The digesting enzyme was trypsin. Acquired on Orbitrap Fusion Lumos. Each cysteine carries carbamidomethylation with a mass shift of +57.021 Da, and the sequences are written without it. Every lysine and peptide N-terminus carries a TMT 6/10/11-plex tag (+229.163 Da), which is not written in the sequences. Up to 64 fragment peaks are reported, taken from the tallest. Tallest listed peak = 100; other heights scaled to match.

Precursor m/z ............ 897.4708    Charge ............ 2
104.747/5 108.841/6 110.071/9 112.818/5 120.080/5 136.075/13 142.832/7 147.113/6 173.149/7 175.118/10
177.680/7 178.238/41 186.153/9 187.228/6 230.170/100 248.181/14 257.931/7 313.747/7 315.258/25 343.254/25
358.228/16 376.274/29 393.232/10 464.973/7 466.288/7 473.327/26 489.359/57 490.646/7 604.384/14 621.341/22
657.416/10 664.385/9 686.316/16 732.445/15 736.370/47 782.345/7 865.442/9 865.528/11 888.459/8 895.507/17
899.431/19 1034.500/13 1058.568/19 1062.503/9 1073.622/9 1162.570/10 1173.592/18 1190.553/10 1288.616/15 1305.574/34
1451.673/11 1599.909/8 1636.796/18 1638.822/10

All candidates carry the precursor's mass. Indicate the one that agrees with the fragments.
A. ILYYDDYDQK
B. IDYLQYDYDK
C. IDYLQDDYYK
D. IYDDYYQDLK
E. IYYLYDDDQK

IYDDYYQDLK, option D. Series b and y, matched ions: 3 for A, 5 for B, 5 for C, 16 for D and 4 for E.

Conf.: 99%
Annotated peaks: y1 (376.274), y2 (489.359), y3 (604.384), y4 (732.445), y5 (895.507), y6 (1058.568), y7 (1173.592), y8 (1288.616), y9 (1451.673), b1 (343.254), b3 (621.341), b4 (736.370), b5 (899.431), b6 (1062.503), b7 (1190.553), b8 (1305.574), a1 (315.258), a6 (1034.500), parent-H2O²⁺ (888.459), immonium Y (136.075), tag ion (230.170)